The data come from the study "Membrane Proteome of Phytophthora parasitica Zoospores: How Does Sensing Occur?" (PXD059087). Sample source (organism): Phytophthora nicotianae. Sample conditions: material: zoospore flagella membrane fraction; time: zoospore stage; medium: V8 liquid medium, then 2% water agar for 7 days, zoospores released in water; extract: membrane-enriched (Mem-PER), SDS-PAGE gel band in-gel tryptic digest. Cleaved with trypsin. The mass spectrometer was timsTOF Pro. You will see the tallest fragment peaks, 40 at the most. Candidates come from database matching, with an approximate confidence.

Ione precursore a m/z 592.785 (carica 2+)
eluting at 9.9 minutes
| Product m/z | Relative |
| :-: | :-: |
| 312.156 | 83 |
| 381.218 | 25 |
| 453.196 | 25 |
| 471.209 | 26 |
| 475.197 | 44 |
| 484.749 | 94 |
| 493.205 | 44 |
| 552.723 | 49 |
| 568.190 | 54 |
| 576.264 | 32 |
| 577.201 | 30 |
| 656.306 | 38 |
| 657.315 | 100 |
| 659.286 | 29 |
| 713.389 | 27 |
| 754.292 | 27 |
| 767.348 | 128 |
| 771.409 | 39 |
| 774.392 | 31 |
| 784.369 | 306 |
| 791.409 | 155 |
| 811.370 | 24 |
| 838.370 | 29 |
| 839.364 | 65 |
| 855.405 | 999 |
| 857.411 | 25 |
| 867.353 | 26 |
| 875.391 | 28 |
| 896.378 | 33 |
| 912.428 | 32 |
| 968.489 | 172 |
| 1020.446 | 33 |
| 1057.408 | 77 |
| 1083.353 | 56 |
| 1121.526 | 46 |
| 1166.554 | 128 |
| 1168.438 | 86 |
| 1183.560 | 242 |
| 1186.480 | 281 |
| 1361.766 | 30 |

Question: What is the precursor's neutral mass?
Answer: Using (m/z − 1.00728) × 2, the mass is 1183.555 Da.

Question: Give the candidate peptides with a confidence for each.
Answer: DTIAQM[Oxidation]QAYK
Reliability: 0.99

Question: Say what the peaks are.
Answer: 381.218 [y3 +AYK], 656.306 [y5 +M[Oxidation]Q], 784.369 [y6 +Q], 855.405 [y7 +A], 968.489 [y8 +I], 484.749 [y8^2], 875.391 [b8], 767.348 [y6-17], 791.409 [y7-64], 838.370 [y7-17], 312.156 [b3-18], 1020.446 [b9-18], 475.197 [internal-AQM[Oxidation]Q]

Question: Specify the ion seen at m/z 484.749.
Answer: At m/z 484.749: y8^2, corresponding to the last 8 residues (IAQMQAYK), charge 2+.

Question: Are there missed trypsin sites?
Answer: No missed sites.

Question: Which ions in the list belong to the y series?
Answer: y3, y5, y6, y7 and y8.